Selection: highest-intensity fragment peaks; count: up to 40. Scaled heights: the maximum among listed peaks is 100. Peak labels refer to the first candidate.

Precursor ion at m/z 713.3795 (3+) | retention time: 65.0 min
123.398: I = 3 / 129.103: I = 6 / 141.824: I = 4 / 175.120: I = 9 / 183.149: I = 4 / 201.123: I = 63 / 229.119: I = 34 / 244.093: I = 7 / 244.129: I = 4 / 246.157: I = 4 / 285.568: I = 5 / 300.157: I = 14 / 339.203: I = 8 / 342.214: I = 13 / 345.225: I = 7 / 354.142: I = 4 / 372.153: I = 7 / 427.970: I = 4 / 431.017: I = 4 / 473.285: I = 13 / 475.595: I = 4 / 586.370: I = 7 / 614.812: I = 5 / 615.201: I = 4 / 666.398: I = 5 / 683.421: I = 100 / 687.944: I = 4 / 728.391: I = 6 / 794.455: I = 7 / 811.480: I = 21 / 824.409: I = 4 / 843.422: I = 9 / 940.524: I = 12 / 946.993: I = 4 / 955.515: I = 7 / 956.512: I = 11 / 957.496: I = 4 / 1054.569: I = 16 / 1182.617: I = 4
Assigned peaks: 175.12 y(1) +R, 246.16 y(2) +A, 345.23 y(3) +V, 473.29 y(4) +Q, 586.37 y(5) +L, 683.42 y(6) +P, 342.21 y(6)^2, 811.48 y(7) +Q, 940.52 y(8) +E, 1054.57 y(9) +N, 1182.62 y(10) +Q, 955.52 y(17)^2, 229.12 b(2) +DL, 300.16 b(3) +A, 843.42 b(8), 956.51 b(9) +L, 946.99 b(17)^2, 666.40 y(6)-17, 794.46 y(7)-17, 201.12 a(2), 244.09 NE internal, 244.13 DK internal, 339.20 QPL internal, 354.14 QNE-18 internal, 372.15 QNE internal
Top candidate: DLAADKQTLQNEQPLQVAR - 99%
Modifications: none
Chemical formula: C90H152N28O32
Mass error: +1.8 ppm
Intensity explained: 87%
Cleavages seen: 13 of 18
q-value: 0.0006
Order taken from the database: D1-L2, A4-T8

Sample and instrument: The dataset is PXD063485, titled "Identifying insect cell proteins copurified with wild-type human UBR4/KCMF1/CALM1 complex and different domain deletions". In terms of species, the sample is from Trichoplusia ni. Recorded for this sample: strain: High Five cells; material: purified recombinant human UBR4/KCMF1/CALM1 complex with copurified insect proteins; extract: HisTrap affinity and size-exclusion purification. Protein cleavage by Asp-N. Fragmentation by HCD; spectra measured on Orbitrap Exploris 480.